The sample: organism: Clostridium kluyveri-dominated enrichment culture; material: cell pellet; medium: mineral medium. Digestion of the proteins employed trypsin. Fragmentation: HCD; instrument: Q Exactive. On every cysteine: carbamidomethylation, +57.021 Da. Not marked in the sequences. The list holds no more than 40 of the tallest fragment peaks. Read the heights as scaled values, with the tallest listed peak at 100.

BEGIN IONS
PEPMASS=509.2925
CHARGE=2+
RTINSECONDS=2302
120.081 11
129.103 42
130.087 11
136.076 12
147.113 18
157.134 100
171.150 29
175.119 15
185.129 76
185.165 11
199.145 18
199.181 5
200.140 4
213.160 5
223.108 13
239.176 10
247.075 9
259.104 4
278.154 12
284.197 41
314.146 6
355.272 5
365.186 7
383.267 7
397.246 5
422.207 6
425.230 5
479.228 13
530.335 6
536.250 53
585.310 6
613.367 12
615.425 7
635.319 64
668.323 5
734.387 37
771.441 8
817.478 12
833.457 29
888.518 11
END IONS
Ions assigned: 157.134 [a2], 185.129 [b2], 635.319 [y7], 536.250 [y6], 129.103 [y1-H2O], 284.197 [b3], 734.387 [y8], 833.457 [y9], 171.150 [int VV-CO], 147.113 [y1], 199.145 [int VV], 479.228 [y5], 278.154 [y2], 185.165 [int IV-CO], 130.087 [y1-NH3], 365.186 [y3], 383.267 [b4], 422.207 [y4], 355.272 [a4], 213.160 [int IV], 259.104 [int GGGS]
Best hit: AIVVVGGGSMK
Est. probability: 0.55
Alternative assignments: AVIVVGGGSMK, probability 0.20
Two adjacent residues could be the other way round.
Precursor neutral mass: 1016.570 Da